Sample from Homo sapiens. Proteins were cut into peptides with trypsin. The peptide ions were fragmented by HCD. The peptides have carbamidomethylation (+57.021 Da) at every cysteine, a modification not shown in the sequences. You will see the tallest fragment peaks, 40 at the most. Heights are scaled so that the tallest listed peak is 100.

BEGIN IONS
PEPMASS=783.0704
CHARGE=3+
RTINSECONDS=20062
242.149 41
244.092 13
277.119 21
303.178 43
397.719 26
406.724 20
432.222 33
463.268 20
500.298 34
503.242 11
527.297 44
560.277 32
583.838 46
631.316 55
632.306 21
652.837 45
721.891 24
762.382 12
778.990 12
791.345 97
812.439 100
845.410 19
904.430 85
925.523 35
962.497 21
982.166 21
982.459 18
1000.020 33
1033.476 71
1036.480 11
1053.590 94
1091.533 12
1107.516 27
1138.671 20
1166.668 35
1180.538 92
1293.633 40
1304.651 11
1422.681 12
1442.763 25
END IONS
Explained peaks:
  303.178 y_2+ +QR
  432.222 y_3+ +E
  560.277 y_4+ +Q
  631.316 y_5+ +A
  791.345 y_6+ +C
  904.430 y_7+ +L
  1033.476 y_8+ +E
  1180.538 y_9+ +F
  1293.633 y_10+ +I
  500.298 b_4+
  812.439 b_8+
  406.724 b_8++
  925.523 b_9+ +L
  463.268 b_9++
  1053.590 b_10+ +Q
  527.297 b_10++
  1166.668 b_11+ +I
  583.838 b_11++
  1442.763 b_13+ +FE
  721.891 b_13++
  397.719 b_8-H2O++
  1138.671 a_11+
  242.149 int LQ
  277.119 int FE
Possible identities:
1. FRPVPGSALQIFELCAQEQR isolated at M+1 - 90%
Modified residues: only the fixed ones; Theoretical neutral mass: 2345.1950 Da; Matched intensity: 79%; Protein: eEF1A lysine and N-terminal methyltransferase (METTL13, Q8N6R0); Protein positions: 212-231; Order taken from the database: F1-V4, P5-A8, Q19-R20